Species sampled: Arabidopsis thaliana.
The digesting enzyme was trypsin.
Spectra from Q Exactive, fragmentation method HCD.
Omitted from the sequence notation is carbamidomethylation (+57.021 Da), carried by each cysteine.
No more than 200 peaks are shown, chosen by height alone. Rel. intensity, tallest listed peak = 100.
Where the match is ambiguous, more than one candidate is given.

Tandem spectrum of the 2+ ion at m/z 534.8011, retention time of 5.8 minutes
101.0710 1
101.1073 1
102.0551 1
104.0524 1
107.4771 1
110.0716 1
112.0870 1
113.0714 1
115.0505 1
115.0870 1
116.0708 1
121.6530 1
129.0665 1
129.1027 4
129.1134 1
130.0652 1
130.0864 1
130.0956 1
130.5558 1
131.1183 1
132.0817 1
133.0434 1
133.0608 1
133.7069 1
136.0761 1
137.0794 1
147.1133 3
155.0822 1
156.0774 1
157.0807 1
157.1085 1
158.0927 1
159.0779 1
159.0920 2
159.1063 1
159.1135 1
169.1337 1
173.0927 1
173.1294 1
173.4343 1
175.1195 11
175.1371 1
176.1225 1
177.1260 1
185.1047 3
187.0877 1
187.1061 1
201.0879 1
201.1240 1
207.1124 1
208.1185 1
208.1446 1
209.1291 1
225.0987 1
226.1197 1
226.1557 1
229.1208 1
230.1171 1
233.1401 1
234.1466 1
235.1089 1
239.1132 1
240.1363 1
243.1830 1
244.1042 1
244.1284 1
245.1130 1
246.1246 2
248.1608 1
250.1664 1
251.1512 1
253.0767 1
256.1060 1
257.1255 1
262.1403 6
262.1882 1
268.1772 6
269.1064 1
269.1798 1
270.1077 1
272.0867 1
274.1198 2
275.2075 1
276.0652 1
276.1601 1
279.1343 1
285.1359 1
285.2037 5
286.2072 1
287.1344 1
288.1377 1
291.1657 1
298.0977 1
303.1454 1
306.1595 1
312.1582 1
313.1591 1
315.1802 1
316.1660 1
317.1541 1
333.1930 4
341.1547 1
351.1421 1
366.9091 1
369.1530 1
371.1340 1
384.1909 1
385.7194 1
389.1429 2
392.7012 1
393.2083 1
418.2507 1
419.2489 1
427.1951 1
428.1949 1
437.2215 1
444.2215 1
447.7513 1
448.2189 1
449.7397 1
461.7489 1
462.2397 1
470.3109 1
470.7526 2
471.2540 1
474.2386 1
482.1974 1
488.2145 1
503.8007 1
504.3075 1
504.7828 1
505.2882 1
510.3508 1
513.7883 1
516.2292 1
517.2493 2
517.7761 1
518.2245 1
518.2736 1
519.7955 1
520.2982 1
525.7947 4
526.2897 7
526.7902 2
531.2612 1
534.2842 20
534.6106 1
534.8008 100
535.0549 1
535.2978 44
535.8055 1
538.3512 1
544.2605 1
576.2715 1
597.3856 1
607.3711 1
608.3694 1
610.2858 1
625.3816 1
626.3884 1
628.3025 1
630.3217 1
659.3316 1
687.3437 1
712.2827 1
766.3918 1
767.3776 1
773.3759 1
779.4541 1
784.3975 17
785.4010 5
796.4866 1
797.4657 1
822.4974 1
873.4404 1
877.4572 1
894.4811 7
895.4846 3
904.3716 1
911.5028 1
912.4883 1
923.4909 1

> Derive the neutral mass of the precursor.
(m/z − 1.00728) × 2 = 1067.588 Da.

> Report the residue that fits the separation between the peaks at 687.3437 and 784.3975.
The residue matching the gap of 97.0538 is proline (P), residue mass 97.0528.

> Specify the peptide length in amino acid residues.
It contains 10 residues.

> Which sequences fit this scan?
1. KRPGVSPGDR: 0.99

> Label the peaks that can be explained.
101.1073 a1, 112.0870 Imm-R-NH3, 129.1134 Imm-R, 155.0822 int. PG, 157.1085 y1-H2O, 158.0927 y1-NH3, 175.1195 y1, 176.1225 y1 M+1, 177.1260 y1 M+2, 226.1197 int. GVS-H2O, 244.1284 int. GVS, 257.1255 y5-H2O²⁺, 268.1772 b2-NH3, 269.1798 b2-NH3 M+1, 270.1077 int. PGD, 285.2037 b2, 286.2072 b2 M+1, 384.1909 y8-NH3²⁺, 392.7012 y8²⁺, 427.1951 y4-NH3, 428.1949 y4-NH3 M+1, 444.2215 y4, 461.7489 y9-H2O²⁺, 462.2397 y9-NH3²⁺, 470.7526 y9²⁺, 471.2540 y9²⁺ M+1, 510.3508 a5, 525.7947 precursor-H2O²⁺, 526.2897 precursor-NH3²⁺, 526.7902 precursor-NH3²⁺ M+1, 534.8008 precursor²⁺, 535.2978 precursor²⁺ M+1, 538.3512 b5, 597.3856 a6, 607.3711 b6-H2O, 608.3694 b6-H2O M+1, 625.3816 b6, 626.3884 b6 M+1, 630.3217 y6, 687.3437 y7, 766.3918 y8-H2O, 767.3776 y8-NH3, 779.4541 b8, 784.3975 y8, 785.4010 y8 M+1, 877.4572 b9-NH3, 894.4811 b9, 895.4846 b9 M+1